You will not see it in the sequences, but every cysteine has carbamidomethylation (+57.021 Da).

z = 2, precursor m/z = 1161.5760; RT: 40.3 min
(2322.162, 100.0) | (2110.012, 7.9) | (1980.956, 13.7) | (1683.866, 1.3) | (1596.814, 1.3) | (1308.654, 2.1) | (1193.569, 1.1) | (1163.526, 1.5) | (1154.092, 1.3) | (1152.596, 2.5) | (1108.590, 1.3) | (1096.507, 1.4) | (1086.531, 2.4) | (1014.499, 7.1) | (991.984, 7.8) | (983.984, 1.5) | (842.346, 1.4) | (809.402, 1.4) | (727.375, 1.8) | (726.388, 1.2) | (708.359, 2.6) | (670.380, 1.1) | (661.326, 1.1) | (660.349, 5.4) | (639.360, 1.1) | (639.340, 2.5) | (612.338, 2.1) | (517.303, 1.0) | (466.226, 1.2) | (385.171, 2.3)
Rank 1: VIEPEASPLTAEAPAGEGSPMLR
P(correct): 0.90
Other candidates: -
PTMs: none | Monoisotopic mass: 2321.1573 Da | Intensity explained: 83% | Protein match: DUF4167 domain-containing protein (CCNA_00920, A0A0H3C6N5) | Position in protein: 279-301 | Precursor neutral mass: 2321.137 Da
Fragment matches:
385.171 → internal PEAS
639.340 → b6
660.349 → y6
708.359 → b7-H2O
1014.499 → y10
1108.590 → b11
1152.596 → prec-H2O(2+)
1308.654 → b13
1596.814 → y16
1683.866 → y17
1980.956 → y20
2110.012 → y21
2322.162 → prec

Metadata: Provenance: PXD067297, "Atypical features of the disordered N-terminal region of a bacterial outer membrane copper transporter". This sample is of Caulobacter vibrioides NA1000 origin. Sample conditions: strain: NA1000; medium: PYE. Protein digestion was performed with trypsin. Spectra were acquired on timsTOF Pro.